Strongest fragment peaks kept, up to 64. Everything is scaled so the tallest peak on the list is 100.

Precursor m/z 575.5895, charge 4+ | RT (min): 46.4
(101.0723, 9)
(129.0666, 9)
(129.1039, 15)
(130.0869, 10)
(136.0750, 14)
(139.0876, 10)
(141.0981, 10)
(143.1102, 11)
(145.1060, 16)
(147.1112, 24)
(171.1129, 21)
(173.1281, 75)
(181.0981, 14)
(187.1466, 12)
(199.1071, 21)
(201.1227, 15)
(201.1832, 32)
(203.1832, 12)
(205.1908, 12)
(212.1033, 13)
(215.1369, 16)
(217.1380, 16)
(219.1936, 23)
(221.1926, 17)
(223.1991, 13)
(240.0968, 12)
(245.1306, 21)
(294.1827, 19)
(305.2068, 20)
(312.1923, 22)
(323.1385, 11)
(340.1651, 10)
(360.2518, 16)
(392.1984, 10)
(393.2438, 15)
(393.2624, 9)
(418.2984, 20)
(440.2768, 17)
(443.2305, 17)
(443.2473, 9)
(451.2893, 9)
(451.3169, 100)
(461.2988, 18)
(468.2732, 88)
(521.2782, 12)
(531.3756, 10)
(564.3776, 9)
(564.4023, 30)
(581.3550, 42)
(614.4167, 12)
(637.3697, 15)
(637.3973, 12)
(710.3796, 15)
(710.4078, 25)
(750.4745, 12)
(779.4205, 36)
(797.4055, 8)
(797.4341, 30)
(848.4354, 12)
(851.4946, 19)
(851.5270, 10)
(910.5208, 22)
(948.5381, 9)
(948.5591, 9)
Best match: [iTRAQ8plex]-YLESLVQTQQQLIK[iTRAQ8plex]
Match confidence: secure
Mods: an iTRAQ 8-plex tag on the N-terminus and an iTRAQ 8-plex tag on K14 | Molecular formula: C90[13C]14H175N25[15N]2O30 | Error: -5.2 ppm | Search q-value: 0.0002 | Protein: Sorting nexin-2 (SNX2, A0ABI7YB64) | Organism: Felis catus | Measured neutral mass: 2298.329 Da
Fragment assignments: imm Q = 101.07, imm Y = 136.08, a1 = 440.28, internal-LESL = 443.25, y1 = 451.32, b1 = 468.27, y2 = 564.40, b2 = 581.36, y8-NH3++ = 637.37, b3 = 710.41, b4-H2O = 779.42, b4 = 797.43, y12-NH3++ = 851.49, b5 = 910.52

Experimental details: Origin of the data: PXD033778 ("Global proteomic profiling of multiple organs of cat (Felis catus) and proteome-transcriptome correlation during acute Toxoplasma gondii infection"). The origin of the sample is Felis catus. Sample details: time: 7 days post-infection. Proteins were subjected to digestion with trypsin. These spectra were measured on TripleTOF 5600.